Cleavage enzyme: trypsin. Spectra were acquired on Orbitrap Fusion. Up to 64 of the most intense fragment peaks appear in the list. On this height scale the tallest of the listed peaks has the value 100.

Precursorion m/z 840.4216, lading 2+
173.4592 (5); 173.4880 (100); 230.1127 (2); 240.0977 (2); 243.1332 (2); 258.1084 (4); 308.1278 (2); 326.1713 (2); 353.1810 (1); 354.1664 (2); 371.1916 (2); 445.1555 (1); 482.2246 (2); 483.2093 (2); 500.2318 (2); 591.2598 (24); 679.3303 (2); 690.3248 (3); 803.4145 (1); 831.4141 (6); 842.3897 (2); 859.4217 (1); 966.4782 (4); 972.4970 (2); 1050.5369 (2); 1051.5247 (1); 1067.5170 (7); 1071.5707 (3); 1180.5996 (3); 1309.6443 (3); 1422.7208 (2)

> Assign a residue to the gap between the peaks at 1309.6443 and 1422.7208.
The separation is 113.0765, consistent with leucine or isoleucine (L/I) at residue mass 113.0841.

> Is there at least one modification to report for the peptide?
Yes. Present: carboxymethylation on C12.

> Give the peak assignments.
- 308.13: y2
- 591.26: y4
- 690.32: y5
- 803.41: y6
- 966.48: y7
- 1067.52: y8
- 1180.60: y9
- 1309.64: y10
- 1422.72: y11
- 258.11: b2
- 371.19: b3
- 500.23: b4
- 240.10: b2-H2O
- 353.18: b3-H2O
- 354.17: b3-NH3
- 482.22: b4-H2O
- 483.21: b4-NH3
- 859.42: b7-H2O
- 972.50: b8-H2O
- 1071.57: b9-H2O
- 230.11: a2
- 831.41: prec-H2O 2+
- 243.13: EI internal
- 445.16: PWC[+58.0055] internal

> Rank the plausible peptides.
{"QEIEITYLVPWC[+58.0055]K": 0.99}

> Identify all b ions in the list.
b2, b3 and b4.

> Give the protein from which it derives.
Nipsnap homolog 3B (NIPSNAP3A, F1SP56), residues 125 to 137 (other genes whose proteins hold it: 1).

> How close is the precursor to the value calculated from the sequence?
Calculated m/z: 840.4211; error: +0.6 ppm.